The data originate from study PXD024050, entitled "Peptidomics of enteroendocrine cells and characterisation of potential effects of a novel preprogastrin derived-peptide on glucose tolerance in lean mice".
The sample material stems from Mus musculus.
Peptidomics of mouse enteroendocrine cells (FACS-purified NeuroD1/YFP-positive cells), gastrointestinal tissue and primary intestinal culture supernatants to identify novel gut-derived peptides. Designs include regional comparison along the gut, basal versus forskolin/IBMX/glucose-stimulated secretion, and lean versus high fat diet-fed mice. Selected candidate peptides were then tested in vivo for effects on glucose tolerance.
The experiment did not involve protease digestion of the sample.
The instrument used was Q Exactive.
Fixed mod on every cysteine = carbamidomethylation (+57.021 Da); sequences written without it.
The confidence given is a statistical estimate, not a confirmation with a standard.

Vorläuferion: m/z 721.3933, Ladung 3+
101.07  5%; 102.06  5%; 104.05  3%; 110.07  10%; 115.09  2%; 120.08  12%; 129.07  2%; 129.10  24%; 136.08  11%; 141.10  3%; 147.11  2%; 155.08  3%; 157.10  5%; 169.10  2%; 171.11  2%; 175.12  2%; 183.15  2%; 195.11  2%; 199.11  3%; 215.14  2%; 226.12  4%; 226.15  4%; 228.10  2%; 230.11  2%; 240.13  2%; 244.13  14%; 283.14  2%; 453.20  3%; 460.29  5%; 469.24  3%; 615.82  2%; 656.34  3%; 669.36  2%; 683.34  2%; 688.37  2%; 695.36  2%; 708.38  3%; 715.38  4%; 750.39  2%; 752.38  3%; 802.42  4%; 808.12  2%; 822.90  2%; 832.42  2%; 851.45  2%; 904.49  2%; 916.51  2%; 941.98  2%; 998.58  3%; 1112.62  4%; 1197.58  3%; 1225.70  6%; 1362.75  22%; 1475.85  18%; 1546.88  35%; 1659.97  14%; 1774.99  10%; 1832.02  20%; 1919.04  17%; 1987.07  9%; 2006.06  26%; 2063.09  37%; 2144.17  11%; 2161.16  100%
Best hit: VGSSGDIALHLNPRIGDSVVR
Confidence: 0.99
Mods: none; Theoretical neutral mass: 2161.1604 Da; Precursor error: -1.1 ppm; Intensity explained: 57%; Cleavages seen: 14 of 20; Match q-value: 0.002; Species: Mus musculus; Neutral mass: 2161.158 Da
Ions assigned:
y1 175.12
y4 460.29
y9 998.58
y10 1112.62
y11 1225.70
y12 1362.75
y13 1475.85
y14 1546.88
y15 1659.97
y16 1774.99
y17 1832.02
y17²⁺ 916.51
y18 1919.04
y19 2006.06
y19³⁺ 669.36
y20 2063.09
y20³⁺ 688.37
b2 157.10
b3 244.13
b10²⁺ 469.24
b3-H2O 226.12
a2 129.10
precursor-H2O³⁺ 715.38
internal-IG 171.11
immonium H 110.07